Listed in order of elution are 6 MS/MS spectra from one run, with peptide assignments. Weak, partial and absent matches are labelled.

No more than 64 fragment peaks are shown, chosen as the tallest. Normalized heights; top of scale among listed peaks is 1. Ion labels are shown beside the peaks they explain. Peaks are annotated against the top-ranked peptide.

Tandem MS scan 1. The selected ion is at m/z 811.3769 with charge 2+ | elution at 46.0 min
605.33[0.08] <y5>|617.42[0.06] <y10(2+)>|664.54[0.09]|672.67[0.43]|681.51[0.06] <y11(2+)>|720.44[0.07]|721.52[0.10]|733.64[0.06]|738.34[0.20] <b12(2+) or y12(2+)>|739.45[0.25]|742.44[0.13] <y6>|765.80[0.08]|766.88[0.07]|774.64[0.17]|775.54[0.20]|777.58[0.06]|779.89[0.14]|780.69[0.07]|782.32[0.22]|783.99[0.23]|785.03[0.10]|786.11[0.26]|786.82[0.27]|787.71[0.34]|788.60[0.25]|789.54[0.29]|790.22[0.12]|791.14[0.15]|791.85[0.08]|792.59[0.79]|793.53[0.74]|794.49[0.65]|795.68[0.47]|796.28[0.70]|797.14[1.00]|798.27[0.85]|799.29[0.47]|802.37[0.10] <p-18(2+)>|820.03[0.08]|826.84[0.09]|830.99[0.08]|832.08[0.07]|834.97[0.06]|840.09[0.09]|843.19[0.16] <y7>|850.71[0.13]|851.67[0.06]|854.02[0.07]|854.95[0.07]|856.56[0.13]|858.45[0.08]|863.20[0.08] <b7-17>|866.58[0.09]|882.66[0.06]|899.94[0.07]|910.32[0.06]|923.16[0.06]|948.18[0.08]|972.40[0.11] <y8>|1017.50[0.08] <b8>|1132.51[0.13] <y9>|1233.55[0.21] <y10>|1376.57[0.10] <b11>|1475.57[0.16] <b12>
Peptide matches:
1. FIQTC(cam)ETHNNMVK: probable, 90%

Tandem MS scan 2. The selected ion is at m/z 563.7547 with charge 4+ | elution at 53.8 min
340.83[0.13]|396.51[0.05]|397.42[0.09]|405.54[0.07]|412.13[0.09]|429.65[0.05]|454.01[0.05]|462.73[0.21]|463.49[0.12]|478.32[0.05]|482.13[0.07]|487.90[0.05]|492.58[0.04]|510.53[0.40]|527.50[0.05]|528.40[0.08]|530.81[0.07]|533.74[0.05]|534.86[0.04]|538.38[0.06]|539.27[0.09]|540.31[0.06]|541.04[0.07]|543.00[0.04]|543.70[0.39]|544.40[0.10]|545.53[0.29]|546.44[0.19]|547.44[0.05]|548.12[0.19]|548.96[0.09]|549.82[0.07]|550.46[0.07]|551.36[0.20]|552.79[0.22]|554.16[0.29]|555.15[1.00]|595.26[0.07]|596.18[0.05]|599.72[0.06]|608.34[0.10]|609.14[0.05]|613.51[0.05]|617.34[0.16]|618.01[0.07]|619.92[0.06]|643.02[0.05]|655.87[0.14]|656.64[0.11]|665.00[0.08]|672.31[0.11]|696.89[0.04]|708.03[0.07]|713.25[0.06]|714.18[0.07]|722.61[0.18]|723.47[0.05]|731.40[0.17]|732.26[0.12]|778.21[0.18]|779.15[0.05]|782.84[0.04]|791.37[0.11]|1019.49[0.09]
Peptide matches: no reliable match

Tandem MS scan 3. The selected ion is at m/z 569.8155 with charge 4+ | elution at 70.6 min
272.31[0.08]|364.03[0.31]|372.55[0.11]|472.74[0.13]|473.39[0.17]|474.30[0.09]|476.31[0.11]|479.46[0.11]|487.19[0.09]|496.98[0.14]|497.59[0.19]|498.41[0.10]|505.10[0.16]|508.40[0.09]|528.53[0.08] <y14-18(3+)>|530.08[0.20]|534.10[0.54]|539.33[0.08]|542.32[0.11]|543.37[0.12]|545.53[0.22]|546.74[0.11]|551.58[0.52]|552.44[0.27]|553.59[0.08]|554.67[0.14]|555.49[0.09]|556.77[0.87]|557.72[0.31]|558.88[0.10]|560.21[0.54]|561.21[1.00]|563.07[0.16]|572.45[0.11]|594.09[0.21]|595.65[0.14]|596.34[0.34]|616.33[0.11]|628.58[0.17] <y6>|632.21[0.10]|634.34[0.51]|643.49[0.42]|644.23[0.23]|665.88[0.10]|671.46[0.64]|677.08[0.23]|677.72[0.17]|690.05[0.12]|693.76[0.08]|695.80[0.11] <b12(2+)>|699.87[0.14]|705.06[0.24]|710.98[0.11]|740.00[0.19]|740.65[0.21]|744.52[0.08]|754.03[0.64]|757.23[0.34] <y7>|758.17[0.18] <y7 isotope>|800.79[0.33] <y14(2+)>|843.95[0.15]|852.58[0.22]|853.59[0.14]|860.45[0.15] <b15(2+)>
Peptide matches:
1. NFEATLESKLKEEEAALLIK: possible, 60%

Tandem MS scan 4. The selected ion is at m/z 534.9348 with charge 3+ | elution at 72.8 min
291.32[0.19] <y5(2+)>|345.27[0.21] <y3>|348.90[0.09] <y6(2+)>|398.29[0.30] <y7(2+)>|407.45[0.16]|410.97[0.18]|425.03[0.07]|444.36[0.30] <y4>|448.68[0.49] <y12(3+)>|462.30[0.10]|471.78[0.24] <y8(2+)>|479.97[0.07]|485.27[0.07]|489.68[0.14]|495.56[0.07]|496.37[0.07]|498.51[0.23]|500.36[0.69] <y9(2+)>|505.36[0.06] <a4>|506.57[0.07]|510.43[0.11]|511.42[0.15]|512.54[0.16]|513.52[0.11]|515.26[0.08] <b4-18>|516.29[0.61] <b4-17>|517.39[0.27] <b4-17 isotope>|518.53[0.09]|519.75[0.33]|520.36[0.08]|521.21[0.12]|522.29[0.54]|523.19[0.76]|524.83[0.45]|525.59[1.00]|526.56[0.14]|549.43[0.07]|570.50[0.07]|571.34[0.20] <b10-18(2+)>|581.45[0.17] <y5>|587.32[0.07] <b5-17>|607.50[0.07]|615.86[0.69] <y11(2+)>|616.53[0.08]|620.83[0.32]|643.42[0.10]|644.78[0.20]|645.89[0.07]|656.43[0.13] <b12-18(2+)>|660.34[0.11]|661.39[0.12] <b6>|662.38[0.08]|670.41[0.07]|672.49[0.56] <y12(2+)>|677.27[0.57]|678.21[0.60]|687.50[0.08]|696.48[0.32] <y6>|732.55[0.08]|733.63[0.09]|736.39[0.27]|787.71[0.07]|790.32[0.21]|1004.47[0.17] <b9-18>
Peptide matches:
1. QMIC(cam)AGFVDHVAVR: confident, 99%

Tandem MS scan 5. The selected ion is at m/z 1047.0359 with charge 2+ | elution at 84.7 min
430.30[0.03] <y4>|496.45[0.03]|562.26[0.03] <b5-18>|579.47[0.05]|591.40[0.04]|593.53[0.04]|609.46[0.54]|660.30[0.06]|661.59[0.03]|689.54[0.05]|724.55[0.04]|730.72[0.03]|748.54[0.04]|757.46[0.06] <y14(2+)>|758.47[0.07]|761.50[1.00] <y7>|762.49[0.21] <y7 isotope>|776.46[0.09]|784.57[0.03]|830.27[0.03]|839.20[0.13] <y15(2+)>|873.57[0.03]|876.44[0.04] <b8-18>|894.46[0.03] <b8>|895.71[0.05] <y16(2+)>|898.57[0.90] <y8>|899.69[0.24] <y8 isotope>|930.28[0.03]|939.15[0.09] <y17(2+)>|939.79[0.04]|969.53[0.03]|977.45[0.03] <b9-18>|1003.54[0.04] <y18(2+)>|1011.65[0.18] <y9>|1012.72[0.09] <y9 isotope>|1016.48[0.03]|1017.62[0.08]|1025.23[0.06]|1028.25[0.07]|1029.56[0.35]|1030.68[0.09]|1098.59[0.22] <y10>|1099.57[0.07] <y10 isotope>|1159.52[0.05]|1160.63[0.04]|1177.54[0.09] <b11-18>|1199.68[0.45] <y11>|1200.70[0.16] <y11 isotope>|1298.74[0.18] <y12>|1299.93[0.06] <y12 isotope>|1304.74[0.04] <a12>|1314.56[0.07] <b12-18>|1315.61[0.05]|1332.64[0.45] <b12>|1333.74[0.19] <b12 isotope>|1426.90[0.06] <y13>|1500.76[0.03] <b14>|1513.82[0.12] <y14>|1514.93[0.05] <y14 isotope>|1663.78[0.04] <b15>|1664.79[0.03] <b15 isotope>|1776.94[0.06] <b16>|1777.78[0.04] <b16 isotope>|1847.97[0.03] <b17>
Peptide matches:
1. SESIYSQVTSLHPAYIAAR: confident, 99%

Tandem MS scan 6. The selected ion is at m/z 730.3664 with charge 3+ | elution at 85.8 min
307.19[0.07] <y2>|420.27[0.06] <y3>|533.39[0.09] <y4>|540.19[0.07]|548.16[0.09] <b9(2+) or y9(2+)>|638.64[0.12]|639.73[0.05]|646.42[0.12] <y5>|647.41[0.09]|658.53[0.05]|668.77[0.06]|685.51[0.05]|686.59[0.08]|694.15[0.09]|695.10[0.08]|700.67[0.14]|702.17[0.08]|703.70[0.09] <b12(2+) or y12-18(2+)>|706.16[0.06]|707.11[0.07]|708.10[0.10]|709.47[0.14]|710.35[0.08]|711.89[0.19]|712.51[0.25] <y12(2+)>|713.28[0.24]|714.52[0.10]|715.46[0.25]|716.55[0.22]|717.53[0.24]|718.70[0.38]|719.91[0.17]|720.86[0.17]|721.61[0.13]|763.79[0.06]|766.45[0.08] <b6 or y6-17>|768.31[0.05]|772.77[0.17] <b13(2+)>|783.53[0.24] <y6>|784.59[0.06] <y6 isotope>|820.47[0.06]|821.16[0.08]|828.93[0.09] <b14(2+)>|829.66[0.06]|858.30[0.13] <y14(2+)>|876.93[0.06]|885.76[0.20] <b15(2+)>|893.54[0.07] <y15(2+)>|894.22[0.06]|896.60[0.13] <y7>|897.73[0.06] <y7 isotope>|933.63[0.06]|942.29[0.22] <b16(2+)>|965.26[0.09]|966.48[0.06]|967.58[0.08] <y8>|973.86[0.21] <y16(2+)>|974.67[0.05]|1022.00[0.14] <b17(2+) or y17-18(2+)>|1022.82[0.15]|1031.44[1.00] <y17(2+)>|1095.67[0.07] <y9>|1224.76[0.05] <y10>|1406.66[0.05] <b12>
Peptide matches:
1. KDC(cam)AYQAQEQAIHLLLC(cam)K: confident, 99%

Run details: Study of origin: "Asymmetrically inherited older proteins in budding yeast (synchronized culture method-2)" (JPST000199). The sample was obtained from Saccharomyces cerevisiae. The study seeks yeast proteins whose older copies are preferentially retained by mother cells at division, which may contribute to replicative aging. Virgin G1 cells were grown through one synchronized cycle while newly synthesized proteins were labelled with stable-isotope amino acids; mother and daughter cells were then separated and their proteomes analysed in three datasets, each fractionated. Sample conditions: run type: fraction series; material: mother cells; time: one synchronized cell cycle from virgin G1 cells; fraction: 15. Peptides were generated by digestion with trypsin. Acquired on LTQ Orbitrap. Fragment tolerance: 0.5 m/z.